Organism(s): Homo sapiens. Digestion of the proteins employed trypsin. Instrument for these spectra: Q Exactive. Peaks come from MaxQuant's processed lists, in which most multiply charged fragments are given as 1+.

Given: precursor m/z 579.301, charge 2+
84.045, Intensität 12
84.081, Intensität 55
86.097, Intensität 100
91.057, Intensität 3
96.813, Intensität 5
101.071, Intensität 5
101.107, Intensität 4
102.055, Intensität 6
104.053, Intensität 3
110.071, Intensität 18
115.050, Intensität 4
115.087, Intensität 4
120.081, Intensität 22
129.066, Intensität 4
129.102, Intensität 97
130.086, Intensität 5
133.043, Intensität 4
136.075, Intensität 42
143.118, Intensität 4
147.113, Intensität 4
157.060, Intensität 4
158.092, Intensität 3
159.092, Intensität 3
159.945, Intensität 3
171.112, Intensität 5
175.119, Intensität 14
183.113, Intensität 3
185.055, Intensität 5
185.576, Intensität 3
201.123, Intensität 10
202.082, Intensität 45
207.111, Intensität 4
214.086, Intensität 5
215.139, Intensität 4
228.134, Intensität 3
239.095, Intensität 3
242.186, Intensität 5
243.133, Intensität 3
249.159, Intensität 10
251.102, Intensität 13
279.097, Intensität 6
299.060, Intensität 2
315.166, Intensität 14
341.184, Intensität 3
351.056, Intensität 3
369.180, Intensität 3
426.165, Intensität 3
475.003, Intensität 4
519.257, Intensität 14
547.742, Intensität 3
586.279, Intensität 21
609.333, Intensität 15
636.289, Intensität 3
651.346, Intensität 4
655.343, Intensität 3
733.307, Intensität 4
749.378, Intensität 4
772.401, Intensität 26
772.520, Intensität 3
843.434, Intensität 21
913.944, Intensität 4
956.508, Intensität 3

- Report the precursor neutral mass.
  A neutral mass of 1156.587 Da follows from (m/z − 1.00728) × 2.

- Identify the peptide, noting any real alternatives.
  1) SNLAYYTAVR | 0.99

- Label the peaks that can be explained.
  86.10 is L/I immonium; 202.08 is b2; 136.08 is Y immonium; 772.40 is y6; 843.43 is y7; 609.33 is y5; 315.17 is b3; 175.12 is y1; 171.11 is int. AV; 185.06 is b2-NH3; 143.12 is int. AV-CO; 369.18 is b4-NH3; 956.51 is y8; 158.09 is y1-NH3; 228.13 is int. NL

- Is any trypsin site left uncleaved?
  Count: 0.

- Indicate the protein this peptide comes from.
  Contactin-3 (CNTN3, Q9P232), residues 871 to 880.

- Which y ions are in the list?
  y1, y5, y6, y7 and y8.